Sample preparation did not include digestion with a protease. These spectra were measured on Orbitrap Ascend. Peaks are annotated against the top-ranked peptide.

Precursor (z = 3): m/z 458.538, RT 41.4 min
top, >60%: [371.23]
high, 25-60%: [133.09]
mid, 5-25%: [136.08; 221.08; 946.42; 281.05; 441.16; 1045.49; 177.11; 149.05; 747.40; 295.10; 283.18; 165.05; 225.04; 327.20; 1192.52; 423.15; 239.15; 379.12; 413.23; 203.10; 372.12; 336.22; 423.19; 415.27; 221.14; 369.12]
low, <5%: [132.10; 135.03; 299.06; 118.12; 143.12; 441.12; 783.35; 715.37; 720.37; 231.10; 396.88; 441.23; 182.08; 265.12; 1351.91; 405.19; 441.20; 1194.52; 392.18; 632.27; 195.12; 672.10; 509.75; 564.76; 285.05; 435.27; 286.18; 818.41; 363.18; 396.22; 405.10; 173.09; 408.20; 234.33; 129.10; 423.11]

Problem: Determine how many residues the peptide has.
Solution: 10 residues long.

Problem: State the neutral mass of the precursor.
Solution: It comes to 1372.592 Da, via (m/z − 1.00728) × 3.

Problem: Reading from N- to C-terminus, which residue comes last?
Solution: Residue: tyrosine (Y).

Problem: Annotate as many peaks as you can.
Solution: {"imm Y": 136.08, "y1": 182.08, "a2": 203.10, "b2": 231.10, "y2-CH4SO": 265.12, "b6++": 392.18, "b6": 783.35, "b7": 946.42, "b8": 1045.49, "b9": 1192.52}

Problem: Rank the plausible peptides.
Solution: TEMQRHYVM(ox)Y
Probability correct: 99%